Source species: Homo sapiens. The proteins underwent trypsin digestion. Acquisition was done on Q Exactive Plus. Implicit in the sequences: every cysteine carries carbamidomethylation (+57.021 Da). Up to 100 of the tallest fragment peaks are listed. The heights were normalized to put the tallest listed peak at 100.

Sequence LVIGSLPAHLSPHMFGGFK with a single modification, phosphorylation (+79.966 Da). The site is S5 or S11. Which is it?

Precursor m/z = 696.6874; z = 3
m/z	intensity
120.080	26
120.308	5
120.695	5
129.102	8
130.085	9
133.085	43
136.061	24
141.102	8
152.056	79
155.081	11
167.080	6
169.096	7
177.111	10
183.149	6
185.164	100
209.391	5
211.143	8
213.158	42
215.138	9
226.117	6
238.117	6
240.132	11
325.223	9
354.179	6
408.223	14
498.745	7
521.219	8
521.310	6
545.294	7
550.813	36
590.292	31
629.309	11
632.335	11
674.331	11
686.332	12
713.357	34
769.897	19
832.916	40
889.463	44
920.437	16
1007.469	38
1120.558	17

A fit to y13(2+) at 713.357, y14(2+) at 769.897 and y9 at 1007.469 is obtained with S5 and not with S11. The modification is on S5: LVIGS[Phospho]LPAHLSPHMFGGFK.

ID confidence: 99%
Peak identities: 120.080 immonium F, 129.102 y1-H2O, 130.085 y1-NH3, 141.102 int PA-CO, 169.096 int PA, 183.149 int LP-CO, 185.164 a2, 211.143 int LP, 213.158 b2, 408.223 y4, 629.309 y11(2+), 686.332 y6, 713.357 y13(2+), 769.897 y14(2+), 832.916 y16-H3PO4(2+), 889.463 y17-H3PO4(2+), 920.437 y8, 1007.469 y9, 1120.558 y10